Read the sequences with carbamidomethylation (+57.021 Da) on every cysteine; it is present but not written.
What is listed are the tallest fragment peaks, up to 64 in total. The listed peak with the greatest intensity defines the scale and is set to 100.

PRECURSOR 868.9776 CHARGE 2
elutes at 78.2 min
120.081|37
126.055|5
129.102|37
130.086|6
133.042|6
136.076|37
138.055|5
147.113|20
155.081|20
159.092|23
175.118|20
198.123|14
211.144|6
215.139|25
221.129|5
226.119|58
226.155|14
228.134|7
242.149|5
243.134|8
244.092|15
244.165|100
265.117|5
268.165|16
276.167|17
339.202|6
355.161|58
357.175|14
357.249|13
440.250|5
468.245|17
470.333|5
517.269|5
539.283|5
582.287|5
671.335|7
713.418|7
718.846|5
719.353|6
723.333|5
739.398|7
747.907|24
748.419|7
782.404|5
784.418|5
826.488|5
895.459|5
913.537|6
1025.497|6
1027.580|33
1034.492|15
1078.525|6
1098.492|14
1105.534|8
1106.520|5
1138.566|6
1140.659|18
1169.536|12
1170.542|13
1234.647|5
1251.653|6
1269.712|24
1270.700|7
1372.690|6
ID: IEPQEINSINELLPK
Match confidence: firm
PTMs: none; Theoretical neutral mass: 1735.9356 Da; Error: +2.9 ppm; Intensity explained: 49%; Bonds covered: 11 of 14; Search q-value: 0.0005; Protein: VWFD domain-containing protein (DPMN_056666, A0A9D4HTT9); Residues: 865-879; Neutral mass: 1735.941 Da; Stretches of unproven order: I1-E2, P3-Q4, S8-I9
Annotated peaks:
129.10 y1-H2O
130.09 y1-NH3
147.11 y1
215.14 a2
226.16 y2-H2O
243.13 b2
244.17 y2
355.16 internal EPQ
357.18 internal EIN
357.25 y3
440.25 a4
468.25 b4
470.33 y4
582.29 internal PQEIN
713.42 y6
739.40 y13-NH3++
747.91 y13++
913.54 y8
1027.58 y9
1138.57 b10
1140.66 y10
1269.71 y11

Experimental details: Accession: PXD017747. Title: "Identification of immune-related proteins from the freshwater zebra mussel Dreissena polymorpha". Taxon: Dreissena polymorpha. For digestion, trypsin was used. Which instrument? Q Exactive HF.